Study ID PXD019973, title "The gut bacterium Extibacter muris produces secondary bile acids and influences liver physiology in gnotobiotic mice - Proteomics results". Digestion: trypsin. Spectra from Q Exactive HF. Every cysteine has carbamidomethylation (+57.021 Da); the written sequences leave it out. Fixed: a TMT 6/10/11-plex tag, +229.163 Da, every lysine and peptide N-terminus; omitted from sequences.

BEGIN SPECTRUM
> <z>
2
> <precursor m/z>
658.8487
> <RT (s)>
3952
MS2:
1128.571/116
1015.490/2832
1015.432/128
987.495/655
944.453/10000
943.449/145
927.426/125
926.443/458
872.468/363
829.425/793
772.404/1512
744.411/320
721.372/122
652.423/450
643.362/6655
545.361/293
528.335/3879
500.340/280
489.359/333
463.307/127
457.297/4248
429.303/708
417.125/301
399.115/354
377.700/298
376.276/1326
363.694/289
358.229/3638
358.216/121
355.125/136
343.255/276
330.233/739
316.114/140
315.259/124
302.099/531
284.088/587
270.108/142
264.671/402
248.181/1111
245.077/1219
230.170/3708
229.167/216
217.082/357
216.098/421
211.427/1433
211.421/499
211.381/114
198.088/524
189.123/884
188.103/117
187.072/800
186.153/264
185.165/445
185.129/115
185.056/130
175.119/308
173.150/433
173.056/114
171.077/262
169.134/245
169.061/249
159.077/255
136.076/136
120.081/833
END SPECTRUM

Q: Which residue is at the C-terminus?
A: Alanine [A].

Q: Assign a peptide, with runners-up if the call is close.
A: QVADEGDALVA (0.99)

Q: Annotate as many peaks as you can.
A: int. AD-CO (159.077), int. GD (173.056), int. AL (185.129), int. AD (187.072), y2+ (189.123), int. DE-CO (217.082), cleaved tag (230.170), int. DE (245.077), int. DEG-H2O (284.088), int. DEG (302.099), int. ADE (316.114), a1+ (330.233), b1+ (358.229), int. DEGD (417.125), a2+ (429.303), b2+ (457.297), a3+ (500.340), b3+ (528.335), b4+ (643.362), a5+ (744.411), b5+ (772.404), b6+ (829.425), b7-H2O+ (926.443), b7-NH3+ (927.426), b7+ (944.453), a8+ (987.495), b8+ (1015.490), b9+ (1128.571)